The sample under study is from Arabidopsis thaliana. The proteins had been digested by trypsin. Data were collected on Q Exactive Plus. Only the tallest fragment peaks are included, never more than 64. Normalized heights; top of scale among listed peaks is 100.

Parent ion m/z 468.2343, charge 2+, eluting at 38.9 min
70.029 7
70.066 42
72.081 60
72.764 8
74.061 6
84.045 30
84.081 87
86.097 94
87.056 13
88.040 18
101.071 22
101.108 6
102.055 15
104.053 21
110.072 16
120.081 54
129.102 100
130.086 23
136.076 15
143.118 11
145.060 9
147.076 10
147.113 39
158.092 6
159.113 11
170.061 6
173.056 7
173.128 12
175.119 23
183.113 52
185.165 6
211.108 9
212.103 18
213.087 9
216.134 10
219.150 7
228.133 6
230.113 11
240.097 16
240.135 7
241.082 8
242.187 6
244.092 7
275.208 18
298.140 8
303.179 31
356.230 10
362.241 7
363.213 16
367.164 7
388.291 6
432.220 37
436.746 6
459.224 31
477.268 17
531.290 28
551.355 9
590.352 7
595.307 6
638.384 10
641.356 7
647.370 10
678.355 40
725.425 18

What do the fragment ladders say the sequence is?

The precursor appears at m/z 468.2343 with charge 2+; its neutral mass is 934.454 Da.

Take water plus a proton (19.018) as the start and read the y series from the C-terminus:
y1 175.119: +156.101 = R
y2 303.179: +128.060 = Q
y3 432.220: +129.041 = E
y4 531.290: +99.070 = V
y5 678.355: +147.065 = F
Remainder from the last y ion to MH+: 257.11 = tentatively A + W, or E + Q, order unknown

Together the steps give <257.11>FVEQR, with each open stretch written as its mass.

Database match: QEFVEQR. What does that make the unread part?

257.11: QE, 257.101 by calculation
Calculated mass 934.451 Da; observed 934.454 Da.

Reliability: confident, 99%
What each peak is: y(1) at 175.119; y(2) at 303.179; y(3) at 432.220; y(4) at 531.290; y(5) at 678.355; y(1)-NH3 at 158.092; b(2)-H2O at 240.097; b(2)-NH3 at 241.082; a(1) at 101.071; a(2) at 230.113; p-H2O(2+) at 459.224; immonium V at 72.081; immonium E-H2O at 84.045; immonium E at 102.055; immonium F at 120.081